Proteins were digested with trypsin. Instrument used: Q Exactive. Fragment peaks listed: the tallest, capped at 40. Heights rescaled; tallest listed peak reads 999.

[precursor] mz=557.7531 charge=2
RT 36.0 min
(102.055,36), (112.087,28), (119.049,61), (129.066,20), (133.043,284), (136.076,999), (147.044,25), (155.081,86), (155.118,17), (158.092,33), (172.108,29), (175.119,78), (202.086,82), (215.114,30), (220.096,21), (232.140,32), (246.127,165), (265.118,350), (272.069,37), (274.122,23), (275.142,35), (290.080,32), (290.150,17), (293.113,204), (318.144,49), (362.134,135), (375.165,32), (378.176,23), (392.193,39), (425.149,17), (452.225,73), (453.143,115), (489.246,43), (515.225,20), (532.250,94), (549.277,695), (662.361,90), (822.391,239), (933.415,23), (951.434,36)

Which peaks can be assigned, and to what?
y1 175.119
y2 232.140
y4 452.225
y5 549.277
y5^2+ 275.142
y6 662.361
y7 822.391
y8 951.434
b2 293.113
b3 453.143
y1-NH3 158.092
y2-NH3 215.114
y3-NH3 378.176
y5-NH3 532.250
y8-H2O 933.415
a2 265.118
a3 425.149
PG internal 155.081
C[+57.0215]L-CO internal 246.127
EC[+57.0215]-H2O internal 272.069
C[+57.0215]L internal 274.122
EC[+57.0215] internal 290.080
PGY internal 318.144
PGYG internal 375.165
immonium E 102.055
immonium R-NH3 112.087
immonium C(cam) 133.043
immonium Y 136.076

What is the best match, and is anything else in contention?
YEC[+57.0215]LPGYGR (confident)

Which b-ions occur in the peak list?
b2 and b3.

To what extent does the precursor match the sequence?
Against the calculated m/z of 557.7529, the error is +0.3 ppm.